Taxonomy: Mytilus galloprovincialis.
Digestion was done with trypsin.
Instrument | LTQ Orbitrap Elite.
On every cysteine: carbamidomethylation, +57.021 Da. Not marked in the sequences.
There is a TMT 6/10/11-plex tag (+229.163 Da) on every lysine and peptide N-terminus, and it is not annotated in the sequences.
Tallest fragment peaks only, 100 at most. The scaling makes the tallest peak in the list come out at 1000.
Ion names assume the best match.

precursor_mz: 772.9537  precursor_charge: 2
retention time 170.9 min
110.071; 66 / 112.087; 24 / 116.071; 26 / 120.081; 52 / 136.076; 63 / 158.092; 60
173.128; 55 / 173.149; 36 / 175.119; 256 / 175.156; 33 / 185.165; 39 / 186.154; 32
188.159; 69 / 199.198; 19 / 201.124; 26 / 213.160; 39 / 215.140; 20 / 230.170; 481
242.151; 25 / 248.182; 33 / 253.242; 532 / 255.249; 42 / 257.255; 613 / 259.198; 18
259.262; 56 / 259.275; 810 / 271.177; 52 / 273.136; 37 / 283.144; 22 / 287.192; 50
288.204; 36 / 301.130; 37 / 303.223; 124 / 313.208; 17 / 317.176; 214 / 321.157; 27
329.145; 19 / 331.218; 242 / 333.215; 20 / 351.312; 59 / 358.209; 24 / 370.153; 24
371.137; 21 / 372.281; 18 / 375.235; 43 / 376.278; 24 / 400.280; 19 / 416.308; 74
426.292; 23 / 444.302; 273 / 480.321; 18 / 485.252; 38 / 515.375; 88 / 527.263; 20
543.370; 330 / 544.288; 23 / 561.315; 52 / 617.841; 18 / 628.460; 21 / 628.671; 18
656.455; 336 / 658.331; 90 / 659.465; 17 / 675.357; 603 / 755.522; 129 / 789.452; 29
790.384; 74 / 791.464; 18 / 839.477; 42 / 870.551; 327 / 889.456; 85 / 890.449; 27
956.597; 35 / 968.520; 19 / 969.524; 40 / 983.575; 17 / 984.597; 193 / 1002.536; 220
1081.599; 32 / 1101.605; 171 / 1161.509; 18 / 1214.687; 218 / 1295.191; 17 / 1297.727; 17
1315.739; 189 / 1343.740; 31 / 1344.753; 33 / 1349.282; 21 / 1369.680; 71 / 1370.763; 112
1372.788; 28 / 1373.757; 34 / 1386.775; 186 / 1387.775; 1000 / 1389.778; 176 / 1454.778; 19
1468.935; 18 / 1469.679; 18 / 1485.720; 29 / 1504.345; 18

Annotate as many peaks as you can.
175.12	y1 +R
288.20	y2 +L
375.24	y3 +S
561.32	y4 +W
675.36	y5 +N
790.38	y6 +D
889.46	y7 +V
1002.54	y8 +L
1101.61	y9 +V
1214.69	y10 +L
331.22	b1 +T
444.30	b2 +L
543.37	b3 +V
656.46	b4 +L
755.52	b5 +V
870.55	b6 +D
984.60	b7 +N
158.09	y1-17
271.18	y2-17
358.21	y3-17
544.29	y4-17
658.33	y5-17
426.29	b2-18
303.22	a1
416.31	a2
515.38	a3
628.46	a4
956.60	a7
173.13	int. SL-28
185.17	int. LV-28
201.12	int. SL
213.16	int. LV
273.14	int. NW-28
301.13	int. NW
329.15	int. VDN
112.09	imm. R-17
230.17	cleaved tag

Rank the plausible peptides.
- TLVLVDNWSLR (99%)

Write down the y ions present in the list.
y1, y2, y3, y4, y5, y6, y7, y8, y9 and y10.

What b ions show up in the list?
b1, b2, b3, b4, b5, b6 and b7.

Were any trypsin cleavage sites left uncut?
No missed cleavages.